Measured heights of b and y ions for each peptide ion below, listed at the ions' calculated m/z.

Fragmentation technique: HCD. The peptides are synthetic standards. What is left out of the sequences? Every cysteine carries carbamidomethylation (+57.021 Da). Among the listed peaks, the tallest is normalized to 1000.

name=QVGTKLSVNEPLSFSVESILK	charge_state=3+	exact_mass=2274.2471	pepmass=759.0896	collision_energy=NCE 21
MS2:
pic 610.3503 / 1000 <y11^2>
pic 1009.5565 / 390 <y9>
pic 775.4560 / 317 <y7>
pic 1219.6932 / 293 <y11>
pic 922.5244 / 268 <y8>
pic 1024.5674 / 244 <y19^2>
pic 528.7878 / 219 <b10^2>
pic 633.8563 / 195 <b12^2>
pic 1056.5684 / 195 <b10>
pic 228.1343 / 146 <b2>
pic 577.3142 / 122 <b11^2>
pic 677.3723 / 122 <b13^2>
pic 688.4240 / 122 <y6>
pic 589.3555 / 98 <y5>
pic 460.3130 / 73 <y4>
pic 674.8716 / 73 <y12^2>
pic 1122.6405 / 73 <y10>
pic 147.1128 / 49 <y1>
pic 260.1969 / 49 <y2>
pic 461.7658 / 49 <y8^2>
pic 731.8930 / 49 <y13^2>
pic 750.9065 / 49 <b14^2>
pic 794.4225 / 49 <b15^2>
pic 505.2819 / 24 <y9^2>
pic 813.4828 / 24 <b8>
pic 927.5258 / 24 <b9>

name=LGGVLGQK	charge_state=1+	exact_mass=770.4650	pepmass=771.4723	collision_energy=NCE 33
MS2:
pic 332.1928 / 1000 <y3>
pic 445.2769 / 800 <y4>
pic 327.2027 / 620 <b4>
pic 228.1343 / 280 <b3>
pic 601.3668 / 190 <y6>
pic 147.1128 / 170 <y1>
pic 440.2867 / 160 <b5>
pic 275.1714 / 150 <y2>
pic 658.3882 / 150 <y7>
pic 625.3668 / 100 <b7>
pic 544.3453 / 80 <y5>
pic 497.3082 / 70 <b6>
pic 171.1128 / 50 <b2>

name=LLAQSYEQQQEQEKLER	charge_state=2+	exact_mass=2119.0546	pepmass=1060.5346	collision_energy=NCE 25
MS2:
pic 1061.5262 / 1000 <b9>
pic 947.4505 / 50 <y15^2>
pic 175.1190 / 20 <y1>
pic 417.2456 / 20 <y3>
pic 545.3406 / 20 <y4>
pic 911.9319 / 20 <y14^2>
pic 1059.5430 / 20 <y8>
pic 1187.6014 / 20 <y9>
pic 1315.6600 / 20 <y10>
pic 1444.7026 / 20 <y11>
pic 227.1754 / 10 <b2>
pic 304.1616 / 10 <y2>
pic 802.4418 / 10 <y6>
pic 847.9026 / 10 <y13^2>
pic 931.4843 / 10 <y7>
pic 1694.7980 / 10 <y13>

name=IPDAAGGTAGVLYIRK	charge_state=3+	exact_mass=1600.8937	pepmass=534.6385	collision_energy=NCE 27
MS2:
pic 744.9121 / 1000 <y15^2>
pic 696.3857 / 852 <y14^2>
pic 579.3613 / 481 <y4>
pic 692.4454 / 481 <y5>
pic 638.8723 / 444 <y13^2>
pic 567.8351 / 333 <y11^2>
pic 603.3537 / 333 <y12^2>
pic 346.7263 / 222 <y5^2>
pic 811.3945 / 185 <b10>
pic 211.1441 / 148 <b2>
pic 416.2980 / 148 <y3>
pic 848.5353 / 148 <y7>
pic 424.7713 / 111 <y7^2>
pic 910.4629 / 111 <b11>
pic 683.3359 / 74 <b8>
pic 147.1128 / 37 <y1>
pic 290.1843 / 37 <y4^2>
pic 303.2139 / 37 <y2>
pic 326.1711 / 37 <b3>
pic 396.2605 / 37 <y6^2>
pic 397.2082 / 37 <b4>
pic 460.2898 / 37 <y8^2>
pic 539.3244 / 37 <y10^2>
pic 791.5138 / 37 <y6>
pic 919.5724 / 37 <y8>

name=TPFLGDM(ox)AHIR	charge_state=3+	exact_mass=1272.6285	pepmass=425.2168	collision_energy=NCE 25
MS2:
pic 464.7371 / 1000 <y8^2>
pic 408.1951 / 878 <y7^2>
pic 538.2713 / 756 <y9^2>
pic 815.3829 / 293 <y7>
pic 199.1077 / 244 <b2>
pic 586.7977 / 220 <y10^2>
pic 425.2619 / 195 <y3>
pic 288.2030 / 122 <y2>
pic 322.1709 / 122 <y5^2>
pic 346.1761 / 122 <b3>
pic 496.2990 / 122 <y4>
pic 175.1190 / 98 <y1>
pic 379.6843 / 73 <y6^2>
pic 213.1346 / 49 <y3^2>
pic 631.3086 / 49 <b6>
pic 643.3344 / 49 <y5>
pic 928.4669 / 49 <y8>
pic 459.2602 / 24 <b4>
pic 758.3614 / 24 <y6>